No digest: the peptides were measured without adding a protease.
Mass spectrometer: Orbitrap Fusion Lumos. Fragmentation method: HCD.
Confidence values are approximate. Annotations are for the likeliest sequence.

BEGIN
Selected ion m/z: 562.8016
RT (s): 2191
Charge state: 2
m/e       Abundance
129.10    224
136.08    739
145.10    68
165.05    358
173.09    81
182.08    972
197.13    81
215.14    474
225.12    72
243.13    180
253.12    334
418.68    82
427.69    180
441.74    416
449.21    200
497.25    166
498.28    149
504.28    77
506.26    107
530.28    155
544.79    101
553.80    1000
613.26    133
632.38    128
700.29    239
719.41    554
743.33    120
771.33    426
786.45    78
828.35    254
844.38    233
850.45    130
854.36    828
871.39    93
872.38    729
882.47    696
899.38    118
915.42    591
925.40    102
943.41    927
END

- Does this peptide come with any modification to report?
  No.

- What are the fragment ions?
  {"p-H2O++": 553.80, "imm Y": 136.08, "y7": 882.47, "y6": 719.41, "a2": 215.14, "y7++": 441.74, "b2": 243.13, "b8++": 497.25, "y8++": 498.28, "y5": 632.38, "y4": 504.28, "b2-H2O": 225.12}

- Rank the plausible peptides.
  ELYSKRDTL (0.99)